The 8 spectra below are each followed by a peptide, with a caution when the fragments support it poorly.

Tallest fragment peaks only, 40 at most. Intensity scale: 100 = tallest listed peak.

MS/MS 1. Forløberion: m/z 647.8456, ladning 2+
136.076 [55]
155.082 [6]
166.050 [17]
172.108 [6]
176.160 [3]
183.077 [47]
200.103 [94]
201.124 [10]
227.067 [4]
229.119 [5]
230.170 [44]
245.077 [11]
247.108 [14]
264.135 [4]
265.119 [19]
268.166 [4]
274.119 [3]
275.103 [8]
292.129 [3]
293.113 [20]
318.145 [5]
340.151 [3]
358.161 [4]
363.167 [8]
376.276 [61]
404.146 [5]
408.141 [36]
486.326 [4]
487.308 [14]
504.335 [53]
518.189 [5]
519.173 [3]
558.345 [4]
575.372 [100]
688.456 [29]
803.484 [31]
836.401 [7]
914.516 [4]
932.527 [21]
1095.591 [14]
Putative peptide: AQYEDIAQK[TMT6plex]
Probability correct: 0.99
Precursor error: -0.1 ppm
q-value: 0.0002
Matched peaks: 376.276 y1+ +K[TMT6plex] | 504.335 y2+ +Q | 575.372 y3+ +A | 688.456 y4+ +I | 803.484 y5+ +D | 932.527 y6+ +E | 1095.591 y7+ +Y | 200.103 b2+ +AQ | 363.167 b3+ +Y | 486.326 y2-H2O+ | 487.308 y2-NH3+ | 558.345 y3-NH3+ | 914.516 y6-H2O+ | 183.077 b2-NH3+ | 172.108 a2+ | 201.124 internal DI-CO | 227.067 internal ED-H2O | 229.119 internal DI | 245.077 internal ED | 264.135 internal QY-CO | 265.119 internal YE-CO | 275.103 internal YE-H2O | 292.129 internal QY | 293.113 internal YE | 340.151 internal EDI-H2O | 358.161 internal EDI | 408.141 internal YED | 136.076 immonium Y | 230.170 tag ion

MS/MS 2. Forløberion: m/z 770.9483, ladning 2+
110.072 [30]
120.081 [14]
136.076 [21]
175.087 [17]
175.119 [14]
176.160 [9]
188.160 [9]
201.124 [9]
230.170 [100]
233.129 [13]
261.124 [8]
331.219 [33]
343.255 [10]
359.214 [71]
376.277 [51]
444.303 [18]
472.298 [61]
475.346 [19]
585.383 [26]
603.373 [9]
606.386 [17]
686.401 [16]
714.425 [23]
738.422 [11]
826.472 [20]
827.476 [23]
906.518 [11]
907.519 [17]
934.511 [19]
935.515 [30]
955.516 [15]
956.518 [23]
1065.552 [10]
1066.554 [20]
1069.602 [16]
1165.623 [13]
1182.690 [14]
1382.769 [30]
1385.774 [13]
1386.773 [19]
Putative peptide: [TMT6plex]-ELIEGYMVK[TMT6plex] picked at isotope +1
Probability correct: 0.99
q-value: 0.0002
Matched peaks: 376.277 y1+ +K[TMT6plex] | 475.346 y2+ +V | 606.386 y3+ +M | 826.472 y5+ +GY | 955.516 y6+ +E | 359.214 b1+ +[TMT6plex]-E | 472.298 b2+ +L | 585.383 b3+ +I | 714.425 b4+ +E | 934.511 b6+ +GY | 1065.552 b7+ +M | 331.219 a1+ | 444.303 a2+ | 906.518 a6+ | 136.076 immonium Y | 230.170 tag ion | 827.476 y5+ isotope | 907.519 a6+ isotope | 935.515 b6+ isotope | 956.518 y6+ isotope | 1066.554 b7+ isotope

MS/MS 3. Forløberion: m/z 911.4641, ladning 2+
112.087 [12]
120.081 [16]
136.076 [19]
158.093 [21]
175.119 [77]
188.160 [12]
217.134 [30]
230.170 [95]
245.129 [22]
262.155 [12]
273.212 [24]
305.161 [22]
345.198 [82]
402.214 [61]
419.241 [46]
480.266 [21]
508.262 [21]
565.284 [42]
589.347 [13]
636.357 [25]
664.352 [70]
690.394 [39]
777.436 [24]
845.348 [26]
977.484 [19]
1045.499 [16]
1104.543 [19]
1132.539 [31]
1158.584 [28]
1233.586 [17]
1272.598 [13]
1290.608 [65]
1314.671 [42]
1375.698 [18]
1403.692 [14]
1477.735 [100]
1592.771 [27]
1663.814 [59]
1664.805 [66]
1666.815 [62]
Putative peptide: [TMT6plex]-DYGVLD[Dehydrated]EETGIPFR
Probability correct: 0.70
Could also be: [TMT6plex]-DYGVLDEE[Dehydrated]TGIPFR, probability 0.10; [TMT6plex]-DYGVLDE[Dehydrated]ETGIPFR, probability 0.10
Matched peaks for the first candidate: 175.119 y1+ +R | 419.241 y3+ +PF | 589.347 y5+ +GI | 690.394 y6+ +T | 1045.499 y9+ +D[Dehydrated]EE | 1158.584 y10+ +L | 1314.671 y12+ +GV | 1477.735 y13+ +Y | 345.198 b1+ +[TMT6plex]-D | 508.262 b2+ +Y | 565.284 b3+ +G | 664.352 b4+ +V | 777.436 b5+ +L | 1132.539 b8+ +D[Dehydrated]EE | 1233.586 b9+ +T | 1290.608 b10+ +G | 1403.692 b11+ +I | 158.093 y1-NH3+ | 305.161 y2-NH3+ | 402.214 y3-NH3+ | 1272.598 b10-H2O+ | 480.266 a2+ | 636.357 a4+ | 1104.543 a8+ | 1375.698 a11+ | 217.134 internal PF-CO | 245.129 internal PF | 112.087 immonium R-NH3 | 120.081 immonium F | 136.076 immonium Y | 230.170 tag ion

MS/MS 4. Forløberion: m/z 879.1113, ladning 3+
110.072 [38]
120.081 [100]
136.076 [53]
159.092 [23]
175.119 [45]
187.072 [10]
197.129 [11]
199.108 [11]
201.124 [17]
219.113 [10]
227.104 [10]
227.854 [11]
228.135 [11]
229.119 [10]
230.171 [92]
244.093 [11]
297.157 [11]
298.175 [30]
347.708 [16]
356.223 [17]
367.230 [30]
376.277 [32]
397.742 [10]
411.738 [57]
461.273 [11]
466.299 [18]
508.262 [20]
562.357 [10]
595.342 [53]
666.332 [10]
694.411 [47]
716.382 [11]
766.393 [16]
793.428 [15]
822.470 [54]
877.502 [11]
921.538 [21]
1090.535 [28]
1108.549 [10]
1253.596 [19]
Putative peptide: [TMT6plex]-HVEVQVFADQYGD[Dehydrated]AVYLWER
Probability correct: 0.80
Matched peaks: 175.119 y1+ +R | 766.393 y5+ | 1090.535 y9+ | 1253.596 y10+ +Y | 367.230 b1+ +[TMT6plex]-H | 466.299 b2+ +V | 595.342 b3+ +E | 298.175 b3++ | 694.411 b4+ +V | 347.708 b4++ | 822.470 b5+ +Q | 411.738 b5++ | 921.538 b6+ +V | 461.273 b6++ | 187.072 internal AD | 201.124 internal VE-CO | 219.113 internal FA | 228.135 internal VQ | 229.119 internal VE | 244.093 internal DQ | 110.072 immonium H | 120.081 immonium F | 136.076 immonium Y | 159.092 immonium W | 230.171 tag ion

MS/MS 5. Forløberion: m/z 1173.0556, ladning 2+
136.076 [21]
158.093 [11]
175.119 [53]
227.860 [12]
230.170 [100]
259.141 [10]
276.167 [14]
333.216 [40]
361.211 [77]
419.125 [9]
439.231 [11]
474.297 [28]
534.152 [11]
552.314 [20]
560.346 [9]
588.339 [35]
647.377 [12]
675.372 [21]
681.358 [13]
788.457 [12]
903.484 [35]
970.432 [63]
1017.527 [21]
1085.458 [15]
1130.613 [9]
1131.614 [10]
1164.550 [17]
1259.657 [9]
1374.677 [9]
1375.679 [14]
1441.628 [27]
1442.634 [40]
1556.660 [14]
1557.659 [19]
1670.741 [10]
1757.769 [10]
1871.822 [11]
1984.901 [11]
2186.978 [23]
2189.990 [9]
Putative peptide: [TMT6plex]-MLNSLDNLEDC[Carbamidomethyl]EEIYTR picked at isotope +1
Probability correct: 0.99
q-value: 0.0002
Matched peaks: 175.119 y1+ +R | 276.167 y2+ +T | 439.231 y3+ +Y | 552.314 y4+ +I | 681.358 y5+ +E | 970.432 y7+ +C[Carbamidomethyl]E | 1085.458 y8+ +D | 1441.628 y11+ +NLE | 1556.660 y12+ +D | 361.211 b1+ +[TMT6plex]-M | 474.297 b2+ +L | 588.339 b3+ +N | 675.372 b4+ +S | 788.457 b5+ +L | 903.484 b6+ +D | 1017.527 b7+ +N | 1130.613 b8+ +L | 1259.657 b9+ +E | 1374.677 b10+ +D | 158.093 y1-NH3+ | 259.141 y2-NH3+ | 333.216 a1+ | 560.346 a3+ | 647.377 a4+ | 419.125 internal C[Carbamidomethyl]EE | 534.152 internal EDC[Carbamidomethyl]E | 136.076 immonium Y | 230.170 tag ion | 1131.614 b8+ isotope | 1375.679 b10+ isotope | 1442.634 y11+ isotope | 1557.659 y12+ isotope

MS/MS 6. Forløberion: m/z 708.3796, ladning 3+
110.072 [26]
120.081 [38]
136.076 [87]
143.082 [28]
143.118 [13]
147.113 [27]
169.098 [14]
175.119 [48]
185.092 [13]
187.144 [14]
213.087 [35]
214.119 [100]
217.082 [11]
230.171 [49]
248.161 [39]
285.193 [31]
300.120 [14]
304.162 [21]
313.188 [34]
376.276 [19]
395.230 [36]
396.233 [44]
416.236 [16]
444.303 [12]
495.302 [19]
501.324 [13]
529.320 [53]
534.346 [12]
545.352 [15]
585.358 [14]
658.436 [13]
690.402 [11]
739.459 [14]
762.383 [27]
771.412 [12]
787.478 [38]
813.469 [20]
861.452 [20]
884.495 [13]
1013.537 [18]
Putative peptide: [TMT6plex]-VQGALDLQ[Deamidated]SGILHAADER
Probability correct: 0.30
Could also be: [TMT6plex]-TAHVGGGSTNGGLPSGRRGR, probability 0.10
Matched peaks for the first candidate: 175.119 y1+ +R | 304.162 y2+ +E | 585.358 b4+ | 813.469 b6+ +LD | 110.072 immonium H | 230.171 tag ion

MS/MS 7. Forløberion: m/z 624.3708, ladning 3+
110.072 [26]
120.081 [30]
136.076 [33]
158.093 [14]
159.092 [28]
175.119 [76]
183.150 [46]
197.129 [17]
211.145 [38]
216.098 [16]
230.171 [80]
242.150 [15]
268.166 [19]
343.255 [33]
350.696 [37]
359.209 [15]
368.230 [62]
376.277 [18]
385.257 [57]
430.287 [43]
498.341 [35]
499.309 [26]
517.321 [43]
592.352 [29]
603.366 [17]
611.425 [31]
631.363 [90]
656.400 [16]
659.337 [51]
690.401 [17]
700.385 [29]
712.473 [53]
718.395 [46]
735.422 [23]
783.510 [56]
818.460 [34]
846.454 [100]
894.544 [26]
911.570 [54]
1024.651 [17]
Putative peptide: [TMT6plex]-ISSNSQIQATLLPIR picked at isotope +1
Probability correct: 0.99
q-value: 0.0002
Matched peaks: 175.119 y1+ +R | 385.257 y3+ +PI | 498.341 y4+ +L | 611.425 y5+ +L | 712.473 y6+ +T | 783.510 y7+ +A | 911.570 y8+ +Q | 1024.651 y9+ +I | 343.255 b1+ +[TMT6plex]-I | 430.287 b2+ +S | 517.321 b3+ +S | 631.363 b4+ +N | 718.395 b5+ +S | 846.454 b6+ +Q | 158.093 y1-NH3+ | 368.230 y3-NH3+ | 894.544 y8-NH3+ | 499.309 b3-H2O+ | 700.385 b5-H2O+ | 603.366 a4+ | 690.401 a5+ | 818.460 a6+ | 183.150 internal LP-CO | 211.145 internal LP | 216.098 internal SQ | 242.150 internal QI | 230.171 tag ion

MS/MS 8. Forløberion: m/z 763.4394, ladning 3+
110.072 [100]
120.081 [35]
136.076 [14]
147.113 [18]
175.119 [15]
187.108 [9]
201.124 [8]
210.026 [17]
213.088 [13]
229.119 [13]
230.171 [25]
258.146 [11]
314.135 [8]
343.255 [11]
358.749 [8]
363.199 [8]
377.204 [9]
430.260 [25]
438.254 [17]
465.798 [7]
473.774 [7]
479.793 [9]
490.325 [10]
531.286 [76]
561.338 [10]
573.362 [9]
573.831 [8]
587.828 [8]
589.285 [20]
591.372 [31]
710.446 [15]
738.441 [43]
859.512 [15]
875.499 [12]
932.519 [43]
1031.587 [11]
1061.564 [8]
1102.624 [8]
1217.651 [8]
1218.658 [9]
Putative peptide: [TMT6plex]-KVSSIDVLDAVGSNIVVSTR
Probability correct: 0.70
Could also be: K[TMT6plex]VSSIDVLDAVGSNIVVSTR, probability 0.25
Matched peaks for the first candidate: 175.119 y1+ +R | 363.199 y3+ +ST | 561.338 y5+ +VV | 875.499 y8+ +SNI | 438.254 y8++ | 932.519 y9+ +G | 1031.587 y10+ +V | 1102.624 y11+ +A | 1217.651 y12+ +D | 859.512 b6+ | 430.260 b6++ | 479.793 b7++ +V | 230.171 tag ion | 1218.658 y12+ isotope

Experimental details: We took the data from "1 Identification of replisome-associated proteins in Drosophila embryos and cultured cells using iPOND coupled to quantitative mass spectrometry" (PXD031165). Species: Drosophila melanogaster. Conditions of this sample: extract: iPOND streptavidin pull-down of EdU-labelled nascent chromatin; multiplexed conditions: EdU pulse and thymidine chase replicates. Digest: trypsin. These are HCD spectra.